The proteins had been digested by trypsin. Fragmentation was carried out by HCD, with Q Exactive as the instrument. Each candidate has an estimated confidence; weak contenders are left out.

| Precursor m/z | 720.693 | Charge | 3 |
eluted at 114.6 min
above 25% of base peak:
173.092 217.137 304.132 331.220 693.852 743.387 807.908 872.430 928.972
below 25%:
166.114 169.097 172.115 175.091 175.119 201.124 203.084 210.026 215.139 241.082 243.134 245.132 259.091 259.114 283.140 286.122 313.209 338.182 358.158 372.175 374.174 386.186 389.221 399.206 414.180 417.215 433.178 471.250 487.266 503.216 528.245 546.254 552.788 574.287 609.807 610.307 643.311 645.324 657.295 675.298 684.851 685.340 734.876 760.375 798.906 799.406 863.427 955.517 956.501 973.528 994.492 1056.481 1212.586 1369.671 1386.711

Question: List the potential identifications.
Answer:
  TAMLEEVPANMPVTMVDRR (0.99)

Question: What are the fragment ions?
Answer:
  166.114 y2^2
  169.097 PA internal
  173.092 b2
  175.091 AM-CO internal
  175.119 y1
  201.124 VT internal
  203.084 AM internal
  215.139 LE-CO internal
  217.137 ML-CO internal
  241.082 EE-H2O internal
  243.134 LE internal
  245.132 ML internal
  259.091 EE internal
  283.140 PAN internal
  286.122 b3-H2O
  304.132 b3
  313.209 y2-H2O
  331.220 y2
  358.158 EEV internal
  372.175 LEE internal
  374.174 MLE internal
  389.221 a4
  399.206 b4-H2O
  414.180 PANM internal
  417.215 b4
  487.266 y8^2
  503.216 MLEE internal
  528.245 b5-H2O
  546.254 b5
  552.788 y9^2
  609.807 y10^2
  610.307 y10^2+i
  643.311 PVTMVD internal
  645.324 y11^2
  657.295 b6-H2O
  675.298 b6
  684.851 y12-H2O^2
  685.340 y12-NH3^2
  693.852 y12^2
  734.876 y13-NH3^2
  743.387 y13^2
  760.375 y6-NH3
  798.906 y14-H2O^2
  799.406 y14-H2O^2+i
  807.908 y14^2
  863.427 y15-H2O^2
  872.430 y15^2
  928.972 y16^2
  955.517 y8-H2O
  956.501 y8-NH3
  973.528 y8
  994.492 y17^2
  1369.671 y12-NH3

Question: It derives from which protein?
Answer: Uncharacterized protein (LtaPh_2916800, A0A640KLS8, Leishmania tarentolae), residues 81 to 99.